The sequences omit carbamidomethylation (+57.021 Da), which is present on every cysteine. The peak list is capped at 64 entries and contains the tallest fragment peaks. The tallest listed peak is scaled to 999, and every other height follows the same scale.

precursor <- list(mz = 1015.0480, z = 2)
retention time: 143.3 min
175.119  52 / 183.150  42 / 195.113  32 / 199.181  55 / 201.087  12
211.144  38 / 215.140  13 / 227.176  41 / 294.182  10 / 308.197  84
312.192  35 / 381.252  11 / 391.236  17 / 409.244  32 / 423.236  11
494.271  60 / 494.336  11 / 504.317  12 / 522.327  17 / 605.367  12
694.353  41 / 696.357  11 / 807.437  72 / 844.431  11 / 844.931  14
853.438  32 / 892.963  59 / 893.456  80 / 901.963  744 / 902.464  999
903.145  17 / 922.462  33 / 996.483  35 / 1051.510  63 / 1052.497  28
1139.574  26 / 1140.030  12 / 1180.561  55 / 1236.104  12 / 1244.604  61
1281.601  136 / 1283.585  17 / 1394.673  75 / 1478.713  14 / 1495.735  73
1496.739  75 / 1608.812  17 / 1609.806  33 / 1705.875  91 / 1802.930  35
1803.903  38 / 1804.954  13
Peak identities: y1 at 175.119, y3 at 423.236, y4 at 494.271, y6 at 694.353, y7 at 807.437, y8 at 922.462, y9 at 1051.510, y10 at 1180.561, y11 at 1281.601, y12 at 1394.673, y13 at 1495.735, y14 at 1608.812, y15 at 1705.875, y15^2 at 853.438, y16 at 1802.930, y16^2 at 901.963, b2 at 227.176, y13-NH3 at 1478.713, y15-H2O^2 at 844.431, y15-NH3^2 at 844.931, y16-H2O^2 at 892.963, y16-NH3^2 at 893.456, a2 at 199.181, int LP-CO at 183.150, int PP at 195.113, int AE at 201.087, int LP at 211.144, int LT at 215.140, int PLT-H2O at 294.182, int LPP at 308.197, int PLT at 312.192, int PPLT at 409.244, int PPLTL at 522.327, y16^2 M+1 at 902.464, y13 M+1 at 1496.739, y14 M+1 at 1609.806
Interpretation: LLPPLTLTEEDIAEAFTR - 0.99
Modifications: none; Chemical formula: C92H149N21O30; Monoisotopic mass: 2028.0779 Da; Share of listed intensity explained: 91%; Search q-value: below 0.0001; Observed mass: 2028.081 Da; Stretches of unproven order: A13-E14, F16-T17

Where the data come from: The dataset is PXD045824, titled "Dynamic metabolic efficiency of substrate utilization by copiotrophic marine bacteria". The study covers Alteromonas macleodii and Ruegeria pomeroyi DSS-3. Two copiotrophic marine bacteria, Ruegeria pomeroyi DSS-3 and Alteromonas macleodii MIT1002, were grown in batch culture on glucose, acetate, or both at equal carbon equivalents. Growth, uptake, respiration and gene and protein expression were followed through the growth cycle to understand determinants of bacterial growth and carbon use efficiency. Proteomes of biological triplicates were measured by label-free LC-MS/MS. Experimental condition: strain: DSS-3; material: cells; medium: acetate. Proteins were subjected to digestion with trypsin. Acquired on Orbitrap Fusion.